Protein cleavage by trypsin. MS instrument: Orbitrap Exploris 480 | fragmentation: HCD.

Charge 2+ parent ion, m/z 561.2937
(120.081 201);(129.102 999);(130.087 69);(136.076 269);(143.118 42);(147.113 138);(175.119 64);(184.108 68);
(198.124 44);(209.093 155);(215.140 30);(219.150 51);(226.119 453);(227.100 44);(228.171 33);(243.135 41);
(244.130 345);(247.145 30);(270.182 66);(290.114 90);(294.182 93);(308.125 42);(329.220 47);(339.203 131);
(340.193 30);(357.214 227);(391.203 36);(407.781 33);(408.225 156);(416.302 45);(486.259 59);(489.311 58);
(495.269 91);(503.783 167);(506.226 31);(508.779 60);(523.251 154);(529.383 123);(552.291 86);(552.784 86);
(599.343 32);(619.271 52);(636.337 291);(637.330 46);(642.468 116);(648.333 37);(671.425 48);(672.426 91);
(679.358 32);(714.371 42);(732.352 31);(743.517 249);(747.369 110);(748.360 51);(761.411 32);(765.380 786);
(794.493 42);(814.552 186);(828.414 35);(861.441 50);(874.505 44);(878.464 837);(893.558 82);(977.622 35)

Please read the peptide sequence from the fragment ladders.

The 2+ precursor at m/z 561.2937 corresponds to a neutral mass of 1120.573 Da.

Reading from the C-terminal end, the y series starts at water plus a proton (19.018):
y1 147.113: +128.095 = K
y2 294.182: +147.069 = F
y3 408.225: +114.043 = N
y4 523.251: +115.026 = D
y5 636.337: +113.086 = L/I
y6 765.380: +129.043 = E
y7 878.464: +113.084 = L/I
Remainder from the last y ion to MH+: 243.12 = a gap that could be D + K, or G + W, or R + S

b fragments, read from the N-terminus, starting with one proton (1.007):
b2 244.130: +243.123 = a gap that could be D + K, or R + S
b3 357.214: +113.084 = L/I
b4 486.259: +129.045 = E
b5 599.343: +113.084 = L/I
b6 714.371: +115.028 = D
b7 828.414: +114.043 = N
The whole peptide (MH+ - H2O) lies 275.16 above the last b ion, matching a gap that could be F + K

Partial sequence: [243.123 Da]LELDNFK. L stands for leucine or isoleucine, which have the same mass.

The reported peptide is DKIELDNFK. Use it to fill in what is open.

243.123: DK, 243.122 by calculation
Calculated mass 1120.576 Da; observed 1120.573 Da.

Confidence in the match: strong
Peak annotations: 147.11 [y1 +K], 294.18 [y2 +F], 408.23 [y3 +N], 523.25 [y4 +D], 636.34 [y5 +L], 765.38 [y6 +E], 878.46 [y7 +I], 503.78 [y8 2+ +K], 244.13 [b2 +DK], 357.21 [b3 +I], 486.26 [b4 +E], 599.34 [b5 +L], 714.37 [b6 +D], 828.41 [b7 +N], 129.10 [y1-H2O], 130.09 [y1-NH3], 391.20 [y3-NH3], 506.23 [y4-NH3], 747.37 [y6-H2O], 748.36 [y6-NH3], 861.44 [y7-NH3], 495.27 [y8-NH3 2+], 226.12 [b2-H2O], 339.20 [b3-H2O], 329.22 [a3], 552.29 [precursor-H2O 2+], 552.78 [precursor-NH3 2+], 215.14 [IE-CO internal], 243.14 [IE internal], 120.08 [Imm-F]